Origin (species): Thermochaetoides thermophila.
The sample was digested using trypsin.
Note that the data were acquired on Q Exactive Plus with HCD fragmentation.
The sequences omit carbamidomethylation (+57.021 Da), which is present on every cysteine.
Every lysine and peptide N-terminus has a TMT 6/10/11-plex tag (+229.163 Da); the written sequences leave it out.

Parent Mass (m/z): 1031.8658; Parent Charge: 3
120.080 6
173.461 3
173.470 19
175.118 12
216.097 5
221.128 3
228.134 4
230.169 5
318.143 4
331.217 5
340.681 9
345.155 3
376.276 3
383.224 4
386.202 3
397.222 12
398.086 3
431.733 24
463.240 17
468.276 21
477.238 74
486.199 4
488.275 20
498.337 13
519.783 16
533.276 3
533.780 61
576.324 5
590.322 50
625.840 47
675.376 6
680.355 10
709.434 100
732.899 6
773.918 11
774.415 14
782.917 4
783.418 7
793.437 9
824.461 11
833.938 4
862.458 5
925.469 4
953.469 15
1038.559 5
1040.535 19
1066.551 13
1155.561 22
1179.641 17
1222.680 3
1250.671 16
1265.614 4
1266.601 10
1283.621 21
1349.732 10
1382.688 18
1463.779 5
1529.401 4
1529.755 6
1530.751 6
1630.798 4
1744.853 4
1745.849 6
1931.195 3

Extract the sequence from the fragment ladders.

Precursor record: m/z 1031.8658 | charge 3+ | neutral mass 3092.576 Da.

We read the y series from the C-terminus, starting from water plus a proton (19.018):
y1 175.118: +156.100 = R
y? 498.337: +323.219 = an unresolved gap
y? 709.434: +211.097 = tentatively N + P, order unknown
y? 824.461: +115.027 = D
y? 1040.535: +216.074 = tentatively D + T, or E + S, order unknown
y? 1155.561: +115.026 = D
y? 1283.621: +128.060 = Q
y? 1382.688: +99.067 = V
y? 1529.755: +147.067 = F
y? 1630.798: +101.043 = T
y? 1744.853: +114.055 = N
End of the y ladder to MH+: 1348.73 = an unresolved gap

Beginning at a proton (1.007), read the b ions from the N-terminus:
b1 331.217: +330.210 = T with the terminal +229.16
b2 468.276: +137.059 = H
b4 680.355: +212.079 = tentatively D + P, order unknown
b5 793.437: +113.082 = L/I
b6 953.469: +160.032 = C(+57.02)
b7 1066.551: +113.082 = L/I
b8 1179.641: +113.090 = L/I
b9 1250.671: +71.030 = A
b10 1349.732: +99.061 = V
b11 1463.779: +114.047 = N

What the steps support is TH(212.079 Da)LCLLAVNTFVQD(216.074 Da)D(211.097 Da)(323.219 Da)R; they leave the rest open. Read L as L or I.

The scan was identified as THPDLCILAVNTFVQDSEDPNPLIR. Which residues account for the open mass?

PD weighs 212.080, for the gap of 212.079.
SE weighs 216.075, for the gap of 216.074.
PN weighs 211.096, for the gap of 211.097.
PLI weighs 323.221, for the gap of 323.219.
The whole peptide comes to 3092.580 Da, against 3092.576 measured.

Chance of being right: 0.99
Peaks accounted for: 120.08 is imm F, 175.12 is y1, 216.10 is NT internal, 228.13 is VQ internal, 230.17 is whole tag, 331.22 is b1, 340.68 is b4++, 386.20 is AVNT internal, 397.22 is b5++, 468.28 is b2, 477.24 is b6++, 486.20 is PDLC internal, 498.34 is y4, 533.78 is b7++, 590.32 is b8++, 625.84 is b9++, 675.38 is b10++, 680.36 is b4, 709.43 is y6, 773.92 is b12-H2O++, 774.42 is b12-H2O++ iso1, 782.92 is b12++, 793.44 is b5, 824.46 is y7, 925.47 is a6, 953.47 is b6, 1038.56 is a7, 1040.54 is y9, 1066.55 is b7, 1155.56 is y10, 1179.64 is b8, 1222.68 is a9, 1250.67 is b9, 1265.61 is y11-H2O, 1266.60 is y11-NH3, 1283.62 is y11, 1349.73 is b10, 1382.69 is y12, 1463.78 is b11, 1529.76 is y13, 1530.75 is y13 iso1, 1630.80 is y14, 1744.85 is y15, 1745.85 is y15 iso1